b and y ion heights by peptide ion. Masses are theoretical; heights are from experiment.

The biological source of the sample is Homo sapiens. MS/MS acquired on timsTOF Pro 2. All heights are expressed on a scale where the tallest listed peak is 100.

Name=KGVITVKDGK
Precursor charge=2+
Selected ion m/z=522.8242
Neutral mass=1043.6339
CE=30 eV
# M/Z,INTENSITY,annotation
319.161,77,y(3)
398.276,70,b(4)
447.256,54,y(4)
499.324,50,b(5)
546.325,35,y(5)
647.372,100,y(6)
760.456,95,y(7)
841.514,77,b(8)
859.525,81,y(8)
898.536,12,b(9)
916.546,71,y(9)
$$$$

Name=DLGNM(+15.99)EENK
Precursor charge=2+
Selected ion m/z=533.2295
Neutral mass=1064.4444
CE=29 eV
# M/Z,INTENSITY,annotation
286.140,76,b(3)
519.241,64,y(4)
666.276,100,y(5)
780.319,71,y(6)
837.341,86,y(7)
$$$$

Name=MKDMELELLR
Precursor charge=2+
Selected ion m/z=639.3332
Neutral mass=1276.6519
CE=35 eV
# M/Z,INTENSITY,annotation
530.330,44,y(4)
635.253,58,b(5)
643.414,100,y(5)
772.456,58,y(6)
877.379,41,b(7)
903.497,90,y(7)
1018.524,49,y(8)
$$$$

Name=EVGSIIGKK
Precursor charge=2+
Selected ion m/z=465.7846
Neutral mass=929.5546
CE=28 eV
# M/Z,INTENSITY,annotation
332.229,38,y(3)
445.313,7,y(4)
486.256,20,b(5)
558.397,29,y(5)
645.429,51,y(6)
702.451,100,y(7)
784.456,23,b(8)
$$$$

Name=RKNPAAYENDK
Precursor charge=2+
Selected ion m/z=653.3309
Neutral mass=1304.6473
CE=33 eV
# M/Z,INTENSITY,annotation
505.225,98,y(4)
668.289,98,y(5)
810.363,100,y(7)
907.416,41,y(8)
930.479,77,b(8)
1044.522,62,b(9)
1159.549,21,b(10)
$$$$

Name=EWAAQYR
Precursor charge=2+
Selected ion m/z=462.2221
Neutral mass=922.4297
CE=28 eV
# M/Z,INTENSITY,annotation
338.182,57,y(2)
466.241,37,y(3)
537.278,97,y(4)
608.315,100,y(5)
794.394,34,y(6)
$$$$

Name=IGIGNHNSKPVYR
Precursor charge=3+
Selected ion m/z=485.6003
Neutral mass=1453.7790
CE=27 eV
# M/Z,INTENSITY,annotation
500.770,100,y(8)^2
534.303,81,y(4)
586.302,47,y(10)^2
671.355,70,y(12)^2
749.430,29,y(6)
793.395,41,b(8)
863.473,35,y(7)
$$$$

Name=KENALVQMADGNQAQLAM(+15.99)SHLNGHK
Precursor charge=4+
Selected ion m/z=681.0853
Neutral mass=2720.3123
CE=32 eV
# M/Z,INTENSITY,annotation
341.193,88,y(3)
392.222,60,b(7)^2
443.225,81,b(4)
493.260,72,b(9)^2
505.745,100,y(9)^2
556.309,81,b(5)
562.287,81,y(10)^2
568.320,84,y(5)
579.285,62,b(11)^2
626.317,65,y(11)^2
636.306,69,b(12)^2
655.377,98,b(6)
661.835,70,y(12)^2
705.379,34,y(6)
725.865,25,y(13)^2
735.854,82,b(14)^2
782.886,62,y(14)^2
783.436,49,b(7)
792.411,31,y(7)
811.397,47,y(15)^2
868.910,66,y(16)^2
904.429,35,y(17)^2
914.476,36,b(8)
939.447,36,y(8)
969.949,63,y(18)^2
985.514,5,b(9)
1010.484,40,y(9)
1033.978,60,y(19)^2
1251.626,71,y(11)
$$$$

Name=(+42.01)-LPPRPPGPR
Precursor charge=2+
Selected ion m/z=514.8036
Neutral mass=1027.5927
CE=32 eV
# M/Z,INTENSITY,annotation
272.172,89,y(2)
329.193,51,y(3)
506.309,89,b(4)
679.400,57,y(6)
757.436,100,b(7)
854.488,54,b(8)
873.505,49,y(8)
$$$$

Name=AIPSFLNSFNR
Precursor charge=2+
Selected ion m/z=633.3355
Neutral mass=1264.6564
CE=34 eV
# M/Z,INTENSITY,annotation
436.230,19,y(3)
523.262,70,y(4)
637.305,70,y(5)
750.389,87,y(6)
897.458,69,y(7)
984.490,100,y(8)
1081.542,48,y(9)
$$$$

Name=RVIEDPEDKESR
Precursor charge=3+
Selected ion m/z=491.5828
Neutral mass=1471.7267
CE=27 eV
# M/Z,INTENSITY,annotation
430.709,100,y(7)^2
477.730,56,b(8)^2
498.303,60,b(4)
519.289,47,y(4)
613.330,78,b(5)
634.315,48,y(5)
763.358,71,y(6)
$$$$

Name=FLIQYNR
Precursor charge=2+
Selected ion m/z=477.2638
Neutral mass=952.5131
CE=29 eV
# M/Z,INTENSITY,annotation
261.160,92,b(2)
452.225,100,y(3)
580.284,70,y(4)
693.368,56,y(5)
806.452,34,y(6)
$$$$